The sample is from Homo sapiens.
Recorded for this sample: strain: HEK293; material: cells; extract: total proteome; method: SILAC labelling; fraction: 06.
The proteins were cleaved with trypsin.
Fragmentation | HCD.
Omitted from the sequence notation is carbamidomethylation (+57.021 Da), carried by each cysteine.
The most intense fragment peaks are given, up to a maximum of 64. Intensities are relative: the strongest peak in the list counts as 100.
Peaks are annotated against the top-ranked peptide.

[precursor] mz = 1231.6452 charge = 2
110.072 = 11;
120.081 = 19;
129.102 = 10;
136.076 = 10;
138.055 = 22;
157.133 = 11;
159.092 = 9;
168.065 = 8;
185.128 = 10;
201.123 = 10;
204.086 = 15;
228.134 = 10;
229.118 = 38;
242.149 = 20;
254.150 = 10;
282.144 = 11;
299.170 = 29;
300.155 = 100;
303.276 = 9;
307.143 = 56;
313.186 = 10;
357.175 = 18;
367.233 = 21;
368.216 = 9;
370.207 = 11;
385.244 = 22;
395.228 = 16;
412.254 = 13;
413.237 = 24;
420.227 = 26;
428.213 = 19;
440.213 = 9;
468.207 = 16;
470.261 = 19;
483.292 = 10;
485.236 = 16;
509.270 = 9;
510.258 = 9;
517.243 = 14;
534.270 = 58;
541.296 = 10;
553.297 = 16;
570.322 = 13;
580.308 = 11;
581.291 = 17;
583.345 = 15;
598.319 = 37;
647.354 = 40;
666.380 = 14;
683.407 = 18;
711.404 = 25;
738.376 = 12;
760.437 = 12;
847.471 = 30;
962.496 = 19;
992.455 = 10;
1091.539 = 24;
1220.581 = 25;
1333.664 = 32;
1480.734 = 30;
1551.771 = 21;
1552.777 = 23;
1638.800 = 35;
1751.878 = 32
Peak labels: 307.143 (y2 +CK); 420.227 (y3 +I); 534.270 (y4 +N); 647.354 (y5 +L); 760.437 (y6 +L); 847.471 (y7 +S); 962.496 (y8 +D); 1091.539 (y9 +E); 1220.581 (y10 +E); 1333.664 (y11 +L); 1480.734 (y12 +F); 1551.771 (y13 +A); 1638.800 (y14 +S); 1751.878 (y15 +L); 229.118 (b2 +LD); 300.155 (b3 +A); 413.237 (b4 +L); 541.296 (b5 +Q); 598.319 (b6 +G); 711.404 (b7 +I); 129.102 (y1-18); 517.243 (y4-17); 282.144 (b3-18); 395.228 (b4-18); 580.308 (b6-18); 581.291 (b6-17); 201.123 (a2); 385.244 (a4); 570.322 (a6); 683.407 (a7); 157.133 (int AL-28); 185.128 (int AL); 228.134 (int LN); 242.149 (int LQ); 299.170 (int LQG); 313.186 (int ALQ); 370.207 (int ALQG); 412.254 (int LQGI); 428.213 (int DALQ); 120.081 (imm(F)); 1552.777 (y13 M+1)
Interpretation: LDALQGILSAFLEEDSLLNICK
Estimated probability: 99%
Precursor error: -0.6 ppm | Cleavages seen: 19 of 21 | Organism: Homo sapiens | Measured neutral mass: 2461.276 Da